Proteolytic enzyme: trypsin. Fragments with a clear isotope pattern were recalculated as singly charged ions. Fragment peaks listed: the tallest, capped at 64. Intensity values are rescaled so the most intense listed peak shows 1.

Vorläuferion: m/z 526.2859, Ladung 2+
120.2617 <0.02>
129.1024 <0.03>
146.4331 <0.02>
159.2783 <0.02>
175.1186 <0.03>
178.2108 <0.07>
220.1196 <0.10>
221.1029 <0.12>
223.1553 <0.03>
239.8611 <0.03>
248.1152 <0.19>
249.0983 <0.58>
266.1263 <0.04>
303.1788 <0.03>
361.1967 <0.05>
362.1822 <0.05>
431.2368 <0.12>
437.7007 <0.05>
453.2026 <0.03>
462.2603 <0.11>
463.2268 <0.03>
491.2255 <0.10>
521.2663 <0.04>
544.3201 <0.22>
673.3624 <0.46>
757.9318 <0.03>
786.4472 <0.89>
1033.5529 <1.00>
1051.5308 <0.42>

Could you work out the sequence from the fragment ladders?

The precursor sits at m/z 526.2859 with charge 2+, so the neutral mass is 1050.557 Da.

y ladder (C-terminus first), start = water + proton (19.018):
y1 175.1186: +156.1008 = R
y2 303.1788: +128.0602 = Q
y3 431.2368: +128.0580 = Q
y4 544.3201: +113.0833 = L/I
y5 673.3624: +129.0423 = E
y6 786.4472: +113.0848 = L/I
Mass difference, last y ion to MH+: 265.12 = a gap, perhaps H + Q

Combined: [gap 265.12]LELQQR. These steps give only the mass of each gap. Read L as L or I.

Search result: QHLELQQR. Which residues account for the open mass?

Gap 265.12 -> QH (265.117)
Peptide mass: 1050.557 Da (calculated).

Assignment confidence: firm, 99%
Ion assignments: 175.1186 y1, 248.1152 b2-H2O, 249.0983 b2-NH3, 266.1263 b2, 303.1788 y2, 361.1967 b3-H2O, 362.1822 b3-NH3, 431.2368 y3, 462.2603 y7(2+), 491.2255 b4-NH3, 544.3201 y4, 673.3624 y5, 786.4472 y6